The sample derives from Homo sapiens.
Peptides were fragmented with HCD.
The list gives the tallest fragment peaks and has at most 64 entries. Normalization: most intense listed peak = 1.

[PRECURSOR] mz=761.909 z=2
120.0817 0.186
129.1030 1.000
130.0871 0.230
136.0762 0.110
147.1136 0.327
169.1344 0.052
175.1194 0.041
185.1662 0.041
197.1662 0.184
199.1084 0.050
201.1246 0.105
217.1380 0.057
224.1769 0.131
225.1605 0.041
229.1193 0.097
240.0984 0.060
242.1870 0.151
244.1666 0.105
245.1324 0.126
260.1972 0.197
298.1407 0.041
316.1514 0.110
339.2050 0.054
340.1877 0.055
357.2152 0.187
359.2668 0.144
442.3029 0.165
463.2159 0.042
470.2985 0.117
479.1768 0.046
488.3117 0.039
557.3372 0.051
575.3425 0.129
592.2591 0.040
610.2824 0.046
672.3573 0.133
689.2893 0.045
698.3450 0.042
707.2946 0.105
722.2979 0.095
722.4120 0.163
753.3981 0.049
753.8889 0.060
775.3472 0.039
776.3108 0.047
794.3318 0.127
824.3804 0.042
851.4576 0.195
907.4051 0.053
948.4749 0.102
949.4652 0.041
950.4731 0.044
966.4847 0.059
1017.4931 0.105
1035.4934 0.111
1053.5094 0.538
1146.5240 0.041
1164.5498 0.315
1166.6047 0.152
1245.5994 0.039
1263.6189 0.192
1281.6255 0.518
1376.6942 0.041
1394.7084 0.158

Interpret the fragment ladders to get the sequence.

The precursor m/z of 761.909 at charge 2+ translates to a neutral mass of 1521.803 Da.

y series, C-terminal end first, starting from the mass of water plus a proton (19.018):
y1 147.1136: +128.0958 = K
y2 260.1972: +113.0836 = L/I
y3 359.2668: +99.0696 = V
y4 488.3117: +129.0449 = E
y5 575.3425: +87.0308 = S
y6 722.4120: +147.0695 = F
y7 851.4576: +129.0456 = E
y8 966.4847: +115.0271 = D
y9 1053.5094: +87.0247 = S
y10 1166.6047: +113.0953 = L/I
y11 1281.6255: +115.0208 = D
y12 1394.7084: +113.0829 = L/I
From the last y ion to the intact peptide (MH+): 128.10 = K

Beginning at a proton (1.007), read the b ions from the N-terminus:
b2 242.1870: +241.1797 = tentatively K + L/I, order unknown
b3 357.2152: +115.0282 = D
b4 470.2985: +113.0833 = L/I
b5 557.3372: +87.0387 = S
b6 672.3573: +115.0201 = D
b8 948.4749: +276.1176 = tentatively E + F, order unknown
b9 1035.4934: +87.0185 = S
b10 1164.5498: +129.0564 = E
b11 1263.6189: +99.0691 = V
b12 1376.6942: +113.0753 = L/I
Subtracting water and the last b ion from MH+: 128.11 = K

Spectrum assigned to KLDISDEFSEVIK (calc. 1521.793 Da). Caveat: nothing in these steps tells L from I.

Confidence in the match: confident, 99%
Peak annotations:
mz,ion
120.08,imm(F)
129.10,y1-H2O
130.09,y1-NH3
147.11,y1
201.12,IS internal
224.18,b2-H2O
225.16,b2-NH3
229.12,LD internal
242.19,b2
260.20,y2
298.14,DIS-H2O internal
316.15,DIS internal
339.21,b3-H2O
340.19,b3-NH3
357.22,b3
359.27,y3
442.30,a4
470.30,b4
479.18,SDEF internal
488.31,y4
557.34,b5
575.34,y5
672.36,b6
722.41,y6
753.40,p-NH3^2
851.46,y7
948.47,b8
949.47,y8-NH3
950.47,y8-NH3 iso1
966.48,y8
1017.49,b9-H2O
1035.49,b9
1053.51,y9
1146.52,b10-H2O
1164.55,b10
1166.60,y10
1245.60,b11-H2O
1263.62,b11
1281.63,y11
1376.69,b12
1394.71,y12